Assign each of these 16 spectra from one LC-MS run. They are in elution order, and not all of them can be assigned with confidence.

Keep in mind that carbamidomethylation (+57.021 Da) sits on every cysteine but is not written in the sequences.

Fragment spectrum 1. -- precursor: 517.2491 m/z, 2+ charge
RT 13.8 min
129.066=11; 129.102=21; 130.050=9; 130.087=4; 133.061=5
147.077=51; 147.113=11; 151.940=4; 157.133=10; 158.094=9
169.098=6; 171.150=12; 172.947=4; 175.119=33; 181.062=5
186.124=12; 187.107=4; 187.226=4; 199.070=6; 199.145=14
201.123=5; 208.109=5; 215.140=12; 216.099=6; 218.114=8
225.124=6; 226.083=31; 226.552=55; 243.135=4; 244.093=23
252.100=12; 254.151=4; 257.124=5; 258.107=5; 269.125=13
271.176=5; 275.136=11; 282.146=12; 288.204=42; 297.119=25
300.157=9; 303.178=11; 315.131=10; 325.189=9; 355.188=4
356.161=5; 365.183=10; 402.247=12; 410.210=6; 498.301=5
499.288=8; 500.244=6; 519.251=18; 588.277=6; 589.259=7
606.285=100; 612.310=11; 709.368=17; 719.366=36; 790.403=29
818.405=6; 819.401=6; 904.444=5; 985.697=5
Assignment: ENALSTNER 0.99
Elemental formula: C40H68N14O18
Error: +0.0 ppm
Explained intensity: 39%
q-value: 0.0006
Peaks accounted for: 158.094 = y1-17, 175.119 = y1, 216.099 = a2, 226.083 = b2-18, 244.093 = b2, 297.119 = b3-18, 315.131 = b3, 519.251 = y4, 588.277 = y5-18, 589.259 = y5-17, 606.285 = y5, 719.366 = y6, 790.403 = y7, 904.444 = y8

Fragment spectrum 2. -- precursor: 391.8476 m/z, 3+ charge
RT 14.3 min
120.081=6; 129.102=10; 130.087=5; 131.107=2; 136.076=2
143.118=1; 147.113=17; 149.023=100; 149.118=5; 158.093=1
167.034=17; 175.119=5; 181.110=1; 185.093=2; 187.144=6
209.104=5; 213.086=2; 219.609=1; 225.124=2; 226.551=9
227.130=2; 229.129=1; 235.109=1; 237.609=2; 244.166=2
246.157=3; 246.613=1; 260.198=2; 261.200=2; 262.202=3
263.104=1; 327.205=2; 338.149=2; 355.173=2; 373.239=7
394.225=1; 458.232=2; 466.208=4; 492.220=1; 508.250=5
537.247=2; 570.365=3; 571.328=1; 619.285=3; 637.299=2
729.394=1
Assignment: AHEQAEDFAR 0.99
Elemental formula: C49H72N16O18
Error: -0.1 ppm
Explained intensity: 16%
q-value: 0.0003
Peaks accounted for: 120.081 = imm(F), 158.093 = y1-17, 175.119 = y1, 181.110 = a2, 209.104 = b2, 229.129 = y2-17, 246.157 = y2, 338.149 = b3, 466.208 = b4, 508.250 = y4, 537.247 = b5, 619.285 = y5-18, 637.299 = y5

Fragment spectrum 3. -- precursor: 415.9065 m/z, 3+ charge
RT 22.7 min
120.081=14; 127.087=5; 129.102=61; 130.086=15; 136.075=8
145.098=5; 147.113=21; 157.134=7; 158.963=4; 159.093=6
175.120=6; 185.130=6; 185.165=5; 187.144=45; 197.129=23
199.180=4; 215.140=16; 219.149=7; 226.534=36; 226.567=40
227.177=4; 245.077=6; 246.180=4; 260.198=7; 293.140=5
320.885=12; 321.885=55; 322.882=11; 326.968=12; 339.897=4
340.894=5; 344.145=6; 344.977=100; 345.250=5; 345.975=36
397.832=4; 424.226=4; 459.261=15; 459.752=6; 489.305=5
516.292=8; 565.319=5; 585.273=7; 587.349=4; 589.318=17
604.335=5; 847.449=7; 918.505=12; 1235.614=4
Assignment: LTITNNTELVK 0.90
Elemental formula: C54H96N14O19
Error: +0.0 ppm
Explained intensity: 30%
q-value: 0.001
Peaks accounted for: 129.102 = y1-18, 130.086 = y1-17, 147.113 = y1, 187.144 = a2, 197.129 = b2-18, 215.140 = b2, 246.180 = y2, 459.752 = y8^2+, 516.292 = y9^2+, 918.505 = y8

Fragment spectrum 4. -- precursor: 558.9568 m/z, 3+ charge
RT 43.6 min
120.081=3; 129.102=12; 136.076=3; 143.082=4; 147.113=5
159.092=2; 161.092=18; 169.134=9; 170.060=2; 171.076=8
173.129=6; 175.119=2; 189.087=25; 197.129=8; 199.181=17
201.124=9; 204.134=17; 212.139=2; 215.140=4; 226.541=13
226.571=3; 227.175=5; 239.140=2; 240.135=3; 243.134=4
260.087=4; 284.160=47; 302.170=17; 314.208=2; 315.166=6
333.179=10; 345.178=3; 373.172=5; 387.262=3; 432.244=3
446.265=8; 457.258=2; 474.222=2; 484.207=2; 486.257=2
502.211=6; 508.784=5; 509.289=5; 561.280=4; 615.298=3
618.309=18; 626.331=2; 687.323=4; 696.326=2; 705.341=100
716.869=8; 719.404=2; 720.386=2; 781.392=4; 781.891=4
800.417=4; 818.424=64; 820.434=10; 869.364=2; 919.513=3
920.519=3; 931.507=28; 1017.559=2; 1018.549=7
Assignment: LENSLISSNREWAR 0.90
Elemental formula: C71H115N23O24
Error: +0.0 ppm
Explained intensity: 5%
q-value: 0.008
Peaks accounted for: 159.092 = imm(W), 175.119 = y1, 215.140 = a2, 243.134 = b2, 561.280 = y4, 716.869 = y12^2+, 781.392 = y13^2+, 781.891 = y13^2+ M+1

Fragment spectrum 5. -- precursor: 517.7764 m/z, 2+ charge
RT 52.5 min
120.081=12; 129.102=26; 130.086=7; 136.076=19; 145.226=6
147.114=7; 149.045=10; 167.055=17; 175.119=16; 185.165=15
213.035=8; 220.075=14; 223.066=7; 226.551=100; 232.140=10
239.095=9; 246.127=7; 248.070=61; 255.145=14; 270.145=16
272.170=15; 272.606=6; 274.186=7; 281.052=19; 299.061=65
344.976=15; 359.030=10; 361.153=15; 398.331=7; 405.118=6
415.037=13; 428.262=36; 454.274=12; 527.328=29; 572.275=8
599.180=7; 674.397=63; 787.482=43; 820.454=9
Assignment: SCIFVGVPR 0.99
Elemental formula: C46H75N13O12S
Error: +0.3 ppm
Explained intensity: 41%
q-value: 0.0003
Peaks accounted for: 120.081 = imm(F), 175.119 = y1, 220.075 = a2, 248.070 = b2, 255.145 = y2-17, 272.170 = y2, 361.153 = b3, 428.262 = y4, 527.328 = y5, 674.397 = y6, 787.482 = y7

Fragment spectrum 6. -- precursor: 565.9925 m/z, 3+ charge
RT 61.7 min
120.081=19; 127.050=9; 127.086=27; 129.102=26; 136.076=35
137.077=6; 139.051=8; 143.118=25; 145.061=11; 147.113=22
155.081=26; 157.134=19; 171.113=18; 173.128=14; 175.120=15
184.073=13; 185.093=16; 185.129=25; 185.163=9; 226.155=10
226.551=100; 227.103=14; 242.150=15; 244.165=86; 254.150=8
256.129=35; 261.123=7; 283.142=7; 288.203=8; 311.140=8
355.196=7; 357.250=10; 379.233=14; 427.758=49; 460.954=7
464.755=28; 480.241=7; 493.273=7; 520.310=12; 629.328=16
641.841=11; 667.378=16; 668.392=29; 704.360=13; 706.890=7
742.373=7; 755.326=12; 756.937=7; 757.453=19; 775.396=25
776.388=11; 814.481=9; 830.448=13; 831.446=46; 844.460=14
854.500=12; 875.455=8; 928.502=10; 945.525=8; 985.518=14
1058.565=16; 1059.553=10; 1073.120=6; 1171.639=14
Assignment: LAVIQLDVSKPDEIR 0.90
Elemental formula: C75H130N20O24
Error: -0.6 ppm
Explained intensity: 13%
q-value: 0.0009
Peaks accounted for: 157.134 = a2, 175.120 = y1, 185.129 = b2, 288.203 = y2, 629.328 = y5, 641.841 = y11-17^2+, 706.890 = y12^2+, 844.460 = y7, 1058.565 = y9, 1171.639 = y10

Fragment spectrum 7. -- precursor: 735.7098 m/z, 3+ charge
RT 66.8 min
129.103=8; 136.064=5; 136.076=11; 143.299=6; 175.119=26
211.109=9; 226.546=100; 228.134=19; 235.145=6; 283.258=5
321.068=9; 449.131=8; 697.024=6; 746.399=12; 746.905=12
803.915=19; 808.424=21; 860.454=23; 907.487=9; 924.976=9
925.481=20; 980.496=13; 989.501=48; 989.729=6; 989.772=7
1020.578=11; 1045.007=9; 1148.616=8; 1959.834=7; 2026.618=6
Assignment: VQEEIDTVVGSGRLPTFSDR 0.90
Elemental formula: C94H153N27O34
Error: +0.1 ppm
Explained intensity: 48%
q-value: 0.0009
Peaks accounted for: 175.119 = y1, 211.109 = b2-17, 228.134 = b2, 746.399 = y14^2+, 746.905 = y14^2+ M+1, 803.915 = y15^2+, 860.454 = y16^2+, 924.976 = y17^2+, 925.481 = y17^2+ M+1, 980.496 = y18-18^2+, 989.501 = y18^2+, 1045.007 = y19-17^2+

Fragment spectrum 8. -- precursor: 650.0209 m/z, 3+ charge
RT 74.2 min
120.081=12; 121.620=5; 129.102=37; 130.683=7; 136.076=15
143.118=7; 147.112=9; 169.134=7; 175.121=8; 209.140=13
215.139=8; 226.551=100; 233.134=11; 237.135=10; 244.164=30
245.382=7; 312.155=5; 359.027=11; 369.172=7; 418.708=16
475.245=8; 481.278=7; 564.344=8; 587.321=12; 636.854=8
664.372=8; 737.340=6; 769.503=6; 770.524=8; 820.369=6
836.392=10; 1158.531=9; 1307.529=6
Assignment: TFHVDHVIMALGLGGGVPK 0.90
Elemental formula: C89H142N24O23S
Error: +0.4 ppm
Explained intensity: 32%
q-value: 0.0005
Peaks accounted for: 120.081 = imm(F), 129.102 = y1-18, 147.112 = y1, 244.164 = y2, 369.172 = b6^2+, 418.708 = b7^2+, 475.245 = b8^2+, 737.340 = b6, 836.392 = b7

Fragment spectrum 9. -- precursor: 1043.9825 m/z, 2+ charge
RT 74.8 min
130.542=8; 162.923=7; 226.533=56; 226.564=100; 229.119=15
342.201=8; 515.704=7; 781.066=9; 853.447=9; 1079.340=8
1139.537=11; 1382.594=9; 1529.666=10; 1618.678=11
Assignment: VEIESFENGNDFSETLTR 0.90
Elemental formula: C89H135N23O35
Error: +0.6 ppm
Explained intensity: 23%
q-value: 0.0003
Peaks accounted for: 229.119 = b2, 342.201 = b3, 853.447 = y7, 1139.537 = y10, 1382.594 = y12, 1529.666 = y13

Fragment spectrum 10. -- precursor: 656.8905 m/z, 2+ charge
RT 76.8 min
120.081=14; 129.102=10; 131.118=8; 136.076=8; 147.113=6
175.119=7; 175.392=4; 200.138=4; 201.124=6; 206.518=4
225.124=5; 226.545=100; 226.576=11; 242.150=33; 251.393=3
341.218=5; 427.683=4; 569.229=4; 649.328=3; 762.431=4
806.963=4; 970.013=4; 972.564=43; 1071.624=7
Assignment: IQVPLFQQIAR 0.65; else IQVPLFQQLAR 0.20
These differ only by I and L, which have the same mass.
Peaks accounted for for the first candidate: 120.081 = imm(F), 175.119 = y1, 225.124 = b2-17, 242.150 = b2, 341.218 = b3, 762.431 = y6, 972.564 = y8, 1071.624 = y9

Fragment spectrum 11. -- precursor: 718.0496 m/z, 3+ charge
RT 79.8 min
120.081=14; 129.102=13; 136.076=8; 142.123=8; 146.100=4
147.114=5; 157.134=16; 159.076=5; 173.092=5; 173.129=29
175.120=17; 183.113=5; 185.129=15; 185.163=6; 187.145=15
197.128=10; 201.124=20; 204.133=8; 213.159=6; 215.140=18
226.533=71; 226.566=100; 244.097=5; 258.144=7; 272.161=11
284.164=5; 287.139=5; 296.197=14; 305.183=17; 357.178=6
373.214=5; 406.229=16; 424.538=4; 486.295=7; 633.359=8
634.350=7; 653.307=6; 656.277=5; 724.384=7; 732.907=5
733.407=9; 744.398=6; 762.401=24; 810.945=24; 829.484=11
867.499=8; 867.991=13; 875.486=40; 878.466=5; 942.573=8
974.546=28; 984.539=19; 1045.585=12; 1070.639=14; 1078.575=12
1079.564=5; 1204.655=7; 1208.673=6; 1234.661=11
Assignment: LTVTASSTTSGTAVIENLTTGK 0.99
Elemental formula: C90H158N24O36
Error: -0.0 ppm
Explained intensity: 32%
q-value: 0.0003
Peaks accounted for: 129.102 = y1-18, 147.114 = y1, 187.145 = a2, 197.128 = b2-18, 204.133 = y2, 215.140 = b2, 272.161 = internal-VTA, 296.197 = b3-18, 305.183 = y3, 357.178 = internal-IEN, 406.229 = y4, 486.295 = b5, 633.359 = y6, 744.398 = y7-18, 762.401 = y7, 875.486 = y8, 974.546 = y9, 1045.585 = y10

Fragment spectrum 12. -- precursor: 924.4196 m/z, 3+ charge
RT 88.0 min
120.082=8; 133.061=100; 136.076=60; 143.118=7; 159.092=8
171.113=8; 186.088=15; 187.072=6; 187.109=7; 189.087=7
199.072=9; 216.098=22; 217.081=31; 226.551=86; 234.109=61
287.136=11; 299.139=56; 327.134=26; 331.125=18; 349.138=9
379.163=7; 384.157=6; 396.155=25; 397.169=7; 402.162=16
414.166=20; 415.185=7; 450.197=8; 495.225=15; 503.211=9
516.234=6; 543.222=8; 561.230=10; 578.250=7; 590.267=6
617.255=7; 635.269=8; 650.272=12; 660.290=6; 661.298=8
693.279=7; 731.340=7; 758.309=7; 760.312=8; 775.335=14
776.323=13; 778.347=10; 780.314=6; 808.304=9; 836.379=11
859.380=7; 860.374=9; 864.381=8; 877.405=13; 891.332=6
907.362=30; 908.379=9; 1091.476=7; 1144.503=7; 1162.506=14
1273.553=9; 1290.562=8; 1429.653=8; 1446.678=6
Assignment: YYSVFDTTNAQVGIANTQYTNADTN 0.99
Elemental formula: C120H175N31O45
Error: +0.4 ppm
Explained intensity: 66%
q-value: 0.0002
Peaks accounted for: 120.082 = imm(F), 133.061 = y1, 136.076 = imm(Y), 143.118 = internal-GI-28, 171.113 = internal-GI, 186.088 = internal-NA, 187.072 = internal-AD, 187.109 = internal-SV, 216.098 = y2-18, 217.081 = y2-17, 234.109 = y2, 287.136 = internal-TNA, 299.139 = a2, 327.134 = b2, 331.125 = y3-18, 349.138 = y3, 379.163 = internal-YTN, 396.155 = b3-18, 402.162 = y4-18, 414.166 = b3, 450.197 = internal-YTNA, 495.225 = b4-18, 617.255 = y6-18, 635.269 = y6, 660.290 = b5, 775.335 = b6, 780.314 = y7-18, 908.379 = y8-18, 1091.476 = b9, 1144.503 = b10-18, 1162.506 = b10, 1273.553 = b11-17, 1290.562 = b11, 1429.653 = b13-17, 1446.678 = b13

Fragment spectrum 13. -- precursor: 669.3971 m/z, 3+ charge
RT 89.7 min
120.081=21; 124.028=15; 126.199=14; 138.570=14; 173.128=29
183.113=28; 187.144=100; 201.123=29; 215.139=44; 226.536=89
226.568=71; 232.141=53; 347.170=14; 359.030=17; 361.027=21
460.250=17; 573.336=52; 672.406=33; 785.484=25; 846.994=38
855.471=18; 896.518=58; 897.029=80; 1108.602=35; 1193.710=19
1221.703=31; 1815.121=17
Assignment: TLVGARPLADGGLLVLLDGR 0.90
Elemental formula: C89H156N26O26
Error: +0.5 ppm
Explained intensity: 51%
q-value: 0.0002
Peaks accounted for: 187.144 = a2, 215.139 = b2, 232.141 = y2, 347.170 = y3, 460.250 = y4, 573.336 = y5, 672.406 = y6, 785.484 = y7, 846.994 = y17^2+, 896.518 = y18^2+, 1108.602 = b12, 1221.703 = b13

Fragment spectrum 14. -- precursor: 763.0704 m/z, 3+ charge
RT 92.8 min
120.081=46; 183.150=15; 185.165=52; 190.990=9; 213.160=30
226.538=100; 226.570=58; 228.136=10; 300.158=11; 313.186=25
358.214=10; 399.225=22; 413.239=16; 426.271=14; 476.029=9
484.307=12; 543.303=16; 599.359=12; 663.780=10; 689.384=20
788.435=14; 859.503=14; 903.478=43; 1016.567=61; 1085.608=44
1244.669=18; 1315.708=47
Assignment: VVNLVEGENFTPEFLQINPK 0.90
Elemental formula: C105H163N25O32
Error: -0.1 ppm
Explained intensity: 34%
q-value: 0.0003
Peaks accounted for: 120.081 = imm(F), 313.186 = b3, 358.214 = y3, 399.225 = internal-LVEG, 426.271 = b4, 543.303 = y9^2+, 599.359 = y5, 859.503 = y7, 1085.608 = y9, 1315.708 = y11-18

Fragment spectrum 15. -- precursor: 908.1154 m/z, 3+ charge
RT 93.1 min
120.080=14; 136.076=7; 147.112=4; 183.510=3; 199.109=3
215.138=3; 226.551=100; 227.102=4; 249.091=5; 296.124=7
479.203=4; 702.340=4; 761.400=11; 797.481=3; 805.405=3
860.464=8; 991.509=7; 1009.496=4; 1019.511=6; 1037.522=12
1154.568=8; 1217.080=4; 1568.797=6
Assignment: EILSGAHDTLPESAFYMVGTIEDVK 0.90
Elemental formula: C121H188N28O41S
Error: +1.3 ppm
Explained intensity: 36%
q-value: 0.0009
Peaks accounted for: 120.080 = imm(F), 136.076 = imm(Y), 147.112 = y1, 215.138 = a2, 702.340 = b14-18^2+, 761.400 = y7, 860.464 = y8, 991.509 = y9, 1019.511 = b10-18, 1037.522 = b10, 1154.568 = y10

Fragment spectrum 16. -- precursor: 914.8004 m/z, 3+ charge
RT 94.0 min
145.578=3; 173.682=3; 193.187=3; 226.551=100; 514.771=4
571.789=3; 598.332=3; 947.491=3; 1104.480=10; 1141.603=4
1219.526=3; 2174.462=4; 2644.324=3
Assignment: AAMRPLGISMILIGVDPENGPQCFR 0.60
Peaks accounted for: 514.771 = b10^2+, 1104.480 = y9, 1141.603 = b11, 1219.526 = y10

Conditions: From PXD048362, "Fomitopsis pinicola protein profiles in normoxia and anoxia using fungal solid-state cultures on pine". The sample under study is from Fomitopsis pinicola. Proteolytic enzyme: trypsin. Acquisition instrument: Orbitrap Exploris 480.